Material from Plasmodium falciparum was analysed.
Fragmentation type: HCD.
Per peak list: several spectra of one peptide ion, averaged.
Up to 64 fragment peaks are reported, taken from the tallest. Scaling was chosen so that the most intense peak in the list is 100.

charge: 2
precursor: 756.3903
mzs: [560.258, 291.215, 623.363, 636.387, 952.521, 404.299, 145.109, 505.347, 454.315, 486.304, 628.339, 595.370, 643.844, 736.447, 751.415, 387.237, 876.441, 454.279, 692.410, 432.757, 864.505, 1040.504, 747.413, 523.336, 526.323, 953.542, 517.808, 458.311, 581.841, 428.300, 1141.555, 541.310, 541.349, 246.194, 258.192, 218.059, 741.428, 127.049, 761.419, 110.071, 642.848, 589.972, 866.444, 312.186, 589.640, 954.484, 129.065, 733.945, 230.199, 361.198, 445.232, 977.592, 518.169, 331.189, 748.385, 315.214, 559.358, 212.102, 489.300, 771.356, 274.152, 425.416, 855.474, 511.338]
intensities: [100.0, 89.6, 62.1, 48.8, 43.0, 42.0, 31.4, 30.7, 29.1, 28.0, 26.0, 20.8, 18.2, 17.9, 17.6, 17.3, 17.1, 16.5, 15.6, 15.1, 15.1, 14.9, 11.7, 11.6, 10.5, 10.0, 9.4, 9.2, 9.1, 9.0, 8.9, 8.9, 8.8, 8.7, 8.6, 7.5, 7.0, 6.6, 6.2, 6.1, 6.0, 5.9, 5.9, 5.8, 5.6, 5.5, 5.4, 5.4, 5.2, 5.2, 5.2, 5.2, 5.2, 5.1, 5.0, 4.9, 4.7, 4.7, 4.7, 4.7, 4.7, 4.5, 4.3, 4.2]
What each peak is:
145.109	whole tag
291.215	y1
331.189	b1
445.232	b2
454.279	y2
541.310	y3
560.258	b3
628.339	y4
741.428	y5
771.356	b5
855.474	y6
952.521	y7
Shortlist:
- [iTRAQ4plex]-WNDPNISSYK[iTRAQ4plex]: 99%
Formula: C63[13C]6H102N16[15N]2O20
Share of listed intensity explained: 34%
Cleavages seen: 9 of 9